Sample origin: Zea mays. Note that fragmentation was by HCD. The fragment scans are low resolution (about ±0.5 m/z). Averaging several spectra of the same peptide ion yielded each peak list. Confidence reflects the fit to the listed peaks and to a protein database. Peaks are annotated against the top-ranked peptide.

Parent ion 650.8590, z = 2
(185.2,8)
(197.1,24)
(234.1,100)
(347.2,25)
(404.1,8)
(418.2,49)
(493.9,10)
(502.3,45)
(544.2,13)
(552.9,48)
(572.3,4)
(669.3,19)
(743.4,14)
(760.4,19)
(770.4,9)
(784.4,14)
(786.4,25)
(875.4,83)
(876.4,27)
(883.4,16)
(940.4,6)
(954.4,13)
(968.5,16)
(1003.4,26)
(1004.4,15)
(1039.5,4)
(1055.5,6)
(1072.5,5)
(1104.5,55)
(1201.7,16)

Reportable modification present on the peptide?
None to report.

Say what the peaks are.
y2 = 234.1; y3 = 347.2; y4 = 418.2; y7 = 760.4; y8 = 875.4; y9 = 1003.4; y9++ = 502.3; y10 = 1104.5; y10++ = 552.9; y11 = 1201.7; b2 = 197.1; b6 = 669.3; b8 = 883.4; b9 = 954.4; y7-NH3 = 743.4; a10 = 1039.5; y8 13C = 876.4; y9 13C = 1004.4

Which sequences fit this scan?
VPTKDQVDALSK
Estimated probability: 0.99

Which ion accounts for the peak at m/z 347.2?
m/z 347.2 = y3; the last 3 residues (LSK), charge 1+.